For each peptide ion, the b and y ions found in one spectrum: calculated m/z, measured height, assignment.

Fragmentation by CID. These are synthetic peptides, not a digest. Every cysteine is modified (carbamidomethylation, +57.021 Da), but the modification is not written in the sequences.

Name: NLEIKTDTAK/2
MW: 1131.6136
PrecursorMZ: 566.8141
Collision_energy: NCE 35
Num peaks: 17
218.15 4 y2
319.20 31 y3
357.18 3 b3
388.73 4 y7^2+
434.22 21 y4
453.25 3 y8^2+
458.24 1 b8^2+
509.79 71 y9^2+
535.27 100 y5
598.36 31 b5
663.37 2 y6
699.40 10 b6
776.45 4 y7
814.43 20 b7
915.48 5 b8
986.52 12 b9
1018.58 2 y9

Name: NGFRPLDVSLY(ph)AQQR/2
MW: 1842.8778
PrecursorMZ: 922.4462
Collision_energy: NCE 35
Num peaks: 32
303.18 4 y2
319.14 1 b3
400.71 2 b7^2+
431.24 5 y3
473.21 1 y7^2+
475.24 22 b4
493.76 1 b9^2+
502.27 7 y4
671.81 2 b11^2+
685.38 10 b6
707.33 2 b12^2+
745.30 10 y5
763.38 11 y12^2+
771.36 2 b13^2+
800.40 100 b7
835.39 6 b14^2+
836.91 32 y13^2+
858.39 12 y6
865.42 55 y14^2+
899.47 27 b8
945.42 28 y7
986.51 3 b9
1044.49 98 y8
1099.59 9 b10
1159.51 12 y9
1272.60 5 y10
1342.62 4 b11
1369.65 42 y11
1413.66 3 b12
1525.75 2 y12
1541.71 4 b13
1669.77 4 b14

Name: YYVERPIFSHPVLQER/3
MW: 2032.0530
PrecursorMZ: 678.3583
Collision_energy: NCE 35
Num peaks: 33
327.13 5 b2
356.18 1 b5^2+
371.22 11 y6^2+
426.20 2 b3
432.22 5 y3
439.75 2 y7^2+
461.25 2 b7^2+
483.26 2 y8^2+
545.30 16 y4
555.24 3 b4
556.80 4 y9^2+
578.30 5 b9^2+
613.34 5 y10^2+
644.37 11 y5
646.82 48 b10^2+
661.86 18 y11^2+
711.35 4 b5
739.91 9 y12^2+
741.43 100 y6
801.43 6 b13^2+
804.44 4 y13^2+
808.40 4 b6
853.97 23 y14^2+
865.46 5 b14^2+
878.48 3 y7
921.48 5 b7
929.98 7 b15^2+
935.50 11 y15^2+
965.52 3 y8
1068.55 7 b8
1112.58 1 y9
1155.58 18 b9
1292.64 11 b10

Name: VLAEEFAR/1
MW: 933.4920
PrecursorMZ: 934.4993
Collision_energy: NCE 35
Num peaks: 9
393.22 43 y3
413.24 2 b4
522.27 100 y4
542.28 12 b5
651.31 9 y5
689.35 12 b6
722.35 16 y6
760.39 16 b7
835.43 13 y7

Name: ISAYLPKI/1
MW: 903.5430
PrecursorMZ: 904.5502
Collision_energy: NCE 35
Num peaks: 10
260.20 2 y2
357.25 100 y3
435.22 26 b4
470.33 16 y4
548.31 16 b5
633.40 11 y5
645.36 6 b6
704.43 7 y6
773.46 14 b7
791.47 15 y7

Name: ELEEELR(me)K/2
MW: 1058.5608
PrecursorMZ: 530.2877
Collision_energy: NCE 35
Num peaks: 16
243.13 21 b2
317.23 26 y2
344.70 28 y5^2+
372.18 12 b3
409.22 86 y6^2+
430.31 65 y3
457.23 4 b7^2+
465.77 89 y7^2+
501.22 10 b4
559.36 78 y4
630.26 10 b5
688.40 100 y5
743.35 5 b6
817.44 98 y6
913.46 49 b7
930.53 1 y7

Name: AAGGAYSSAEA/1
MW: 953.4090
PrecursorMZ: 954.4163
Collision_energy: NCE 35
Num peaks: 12
328.16 1 b5
464.20 3 y5
491.22 11 b6
578.26 6 b7
627.26 11 y6
665.29 9 b8
698.30 1 y7
736.33 30 b9
755.32 2 y8
812.34 15 y9
865.37 100 b10
883.38 2 y10